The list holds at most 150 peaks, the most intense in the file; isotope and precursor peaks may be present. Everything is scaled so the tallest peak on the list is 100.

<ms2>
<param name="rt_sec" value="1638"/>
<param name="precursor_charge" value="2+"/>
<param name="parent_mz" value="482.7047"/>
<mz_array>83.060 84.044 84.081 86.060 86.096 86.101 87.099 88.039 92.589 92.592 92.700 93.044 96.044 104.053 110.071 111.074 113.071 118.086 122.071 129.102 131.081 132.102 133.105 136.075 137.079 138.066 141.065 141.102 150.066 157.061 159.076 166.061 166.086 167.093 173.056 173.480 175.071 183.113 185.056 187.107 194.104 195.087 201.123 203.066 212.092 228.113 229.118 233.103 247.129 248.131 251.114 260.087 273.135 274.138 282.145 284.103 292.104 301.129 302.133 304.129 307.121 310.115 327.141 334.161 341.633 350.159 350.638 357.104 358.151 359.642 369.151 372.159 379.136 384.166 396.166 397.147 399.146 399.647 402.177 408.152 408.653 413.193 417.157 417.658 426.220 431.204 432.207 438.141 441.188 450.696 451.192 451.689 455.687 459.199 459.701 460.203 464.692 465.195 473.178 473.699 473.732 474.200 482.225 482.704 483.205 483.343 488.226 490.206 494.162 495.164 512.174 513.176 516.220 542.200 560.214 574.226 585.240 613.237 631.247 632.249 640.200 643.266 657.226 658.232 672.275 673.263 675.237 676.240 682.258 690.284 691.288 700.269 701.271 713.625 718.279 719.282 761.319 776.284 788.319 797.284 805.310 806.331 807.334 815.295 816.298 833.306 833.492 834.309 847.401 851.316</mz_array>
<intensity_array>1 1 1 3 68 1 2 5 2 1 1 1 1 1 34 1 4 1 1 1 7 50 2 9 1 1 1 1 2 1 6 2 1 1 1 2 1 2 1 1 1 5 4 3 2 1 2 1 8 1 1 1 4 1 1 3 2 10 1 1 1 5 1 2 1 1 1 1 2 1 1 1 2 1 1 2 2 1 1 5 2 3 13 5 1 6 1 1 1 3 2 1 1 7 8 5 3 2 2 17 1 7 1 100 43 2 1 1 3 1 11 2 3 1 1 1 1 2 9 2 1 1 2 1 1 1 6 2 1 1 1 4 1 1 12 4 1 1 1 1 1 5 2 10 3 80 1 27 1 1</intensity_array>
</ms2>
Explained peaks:
| m/z | ion |
|---|---|
| 132.102 | y1 |
| 247.129 | y2 |
| 334.161 | y3 |
| 643.266 | y6 |
| 806.331 | y7 |
| 159.076 | b2 |
| 459.199 | b4 |
| 516.220 | b5 |
| 631.247 | b6 |
| 718.279 | b7 |
| 359.642 | b7++ |
| 833.306 | b8 |
| 417.157 | b8++ |
| 229.118 | y2-H2O |
| 788.319 | y7-H2O |
| 141.065 | b2-H2O |
| 304.129 | b3-H2O |
| 441.188 | b4-H2O |
| 613.237 | b6-H2O |
| 307.121 | b6-H2O++ |
| 700.269 | b7-H2O |
| 350.638 | b7-H2O++ |
| 815.295 | b8-H2O |
| 408.152 | b8-H2O++ |
| 131.081 | a2 |
| 431.204 | a4 |
| 488.226 | a5 |
| 690.284 | a7 |
| 805.310 | a8 |
| 473.699 | parent-H2O++ |
| 482.704 | parent++ |
| 167.093 | int(HG-CO) |
| 173.056 | int(GD) |
| 175.071 | int(DS-CO) |
| 185.056 | int(DS-H2O) |
| 195.087 | int(HG) |
| 203.066 | int(DS) |
| 260.087 | int(GDS) |
| 273.135 | int(YH-CO) |
| 301.129 | int(YH) |
| 310.115 | int(HGD) |
| 358.151 | int(YHG) |
| 384.166 | int(TYH-H2O) |
| 397.147 | int(HGDS) |
| 402.177 | int(TYH) |
| 473.178 | int(YHGD) |
| 86.096 | imm(L/I) |
| 88.039 | imm(D) |
| 110.071 | imm(H) |
| 136.075 | imm(Y) |
| 87.099 | imm(L/I) 13C |
| 111.074 | imm(H) 13C |
| 133.105 | y1 13C |
| 137.079 | imm(Y) 13C |
| 248.131 | y2 13C |
| 274.138 | int(YH-CO) 13C |
| 302.133 | int(YH) 13C |
| 408.653 | b8-H2O++ 13C |
| 417.658 | b8++ 13C |
| 432.207 | a4 13C |
| 474.200 | parent-H2O++ 13C |
| 483.205 | parent++ 13C |
| 632.249 | b6 13C |
| 691.288 | a7 13C |
| 701.271 | b7-H2O 13C |
| 719.282 | b7 13C |
| 807.334 | y7 13C |
| 816.298 | b8-H2O 13C |
| 834.309 | b8 13C |
Proposed peptide: GTYHGDSDL
P(correct): 99%
Close rivals: n/a
Modified residues: none | Formula: C40H57N11O17 | Monoisotopic mass: 963.3934 Da | Mass error: +1.5 ppm | Matched intensity: 83% | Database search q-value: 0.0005 | Order not shown by the fragments: G1-T2

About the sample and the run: The sample under study is from Homo sapiens. Recorded for this sample: run type: fraction series; strain: SK-N-MC expressing HLA-A*02:01; material: cells; health: Ewing sarcoma; treatment: interferon gamma; dose: 100 IU/mL; time: 24 h; extract: HLA class I peptides (bb7.2 immunoprecipitation); fraction: 10. No protease was added before measurement. Recorded with HCD fragmentation (instrument: Orbitrap Fusion).